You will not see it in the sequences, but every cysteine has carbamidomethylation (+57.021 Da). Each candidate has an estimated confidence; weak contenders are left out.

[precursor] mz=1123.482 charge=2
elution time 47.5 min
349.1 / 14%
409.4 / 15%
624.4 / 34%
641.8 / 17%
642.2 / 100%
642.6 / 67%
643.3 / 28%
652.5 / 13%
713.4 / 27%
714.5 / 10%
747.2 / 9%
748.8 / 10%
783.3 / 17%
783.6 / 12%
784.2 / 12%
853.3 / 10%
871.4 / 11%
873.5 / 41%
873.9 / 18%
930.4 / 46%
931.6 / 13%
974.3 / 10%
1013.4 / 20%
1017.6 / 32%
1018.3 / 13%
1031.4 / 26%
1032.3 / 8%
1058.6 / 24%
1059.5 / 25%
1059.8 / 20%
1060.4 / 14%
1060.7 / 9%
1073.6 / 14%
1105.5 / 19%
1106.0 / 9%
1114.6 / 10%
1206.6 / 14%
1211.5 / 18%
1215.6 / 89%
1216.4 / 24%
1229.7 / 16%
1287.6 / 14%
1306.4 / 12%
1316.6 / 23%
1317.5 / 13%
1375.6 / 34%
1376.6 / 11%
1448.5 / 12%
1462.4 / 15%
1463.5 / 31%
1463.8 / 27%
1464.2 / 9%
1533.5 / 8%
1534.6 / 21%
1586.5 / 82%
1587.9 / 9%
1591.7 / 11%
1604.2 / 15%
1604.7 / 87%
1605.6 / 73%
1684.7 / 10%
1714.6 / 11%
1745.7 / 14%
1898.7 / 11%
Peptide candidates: {"IGESGGPGESCPTSGCAPPVDSK": 0.99}
Elemental formula: C90H144N26O37S2
Theoretical neutral mass: 2244.9627 Da
Explained intensity: 55%
Bonds covered: 10 of 22
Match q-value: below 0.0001
Protein: Cellulase (AB1Y20_019699, A0AB34JRP6)
Position in protein: 132-154
Measured neutral mass: 2244.949 Da
What each peak is: 349.1 y3 | 624.4 y6-H2O | 642.2 y6 | 713.4 y7 | 714.5 y7 13C | 871.4 b10 | 873.5 y8 | 873.9 y17^2+ | 930.4 y9 | 931.6 y9 13C | 1013.4 b11-H2O | 1017.6 y10 | 1031.4 b11 | 1032.3 b11 13C | 1114.6 precursor-H2O^2+ | 1211.5 b13-H2O | 1215.6 y12 | 1216.4 y12 13C | 1316.6 b14 | 1317.5 b14 13C | 1375.6 y13 | 1376.6 y13 13C | 1533.5 b16 | 1591.7 y15 | 1604.7 b17 | 1605.6 b17 13C | 1745.7 y17

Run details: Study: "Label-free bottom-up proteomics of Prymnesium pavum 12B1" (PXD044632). The sample analysed here came from Prymnesium parvum. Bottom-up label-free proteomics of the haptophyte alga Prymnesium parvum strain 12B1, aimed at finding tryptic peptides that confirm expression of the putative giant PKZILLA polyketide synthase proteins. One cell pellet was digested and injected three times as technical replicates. Peptides were generated by digestion with trypsin. Run on Orbitrap Fusion, fragmented with CID. The fragment scans are low resolution (about ±0.5 m/z).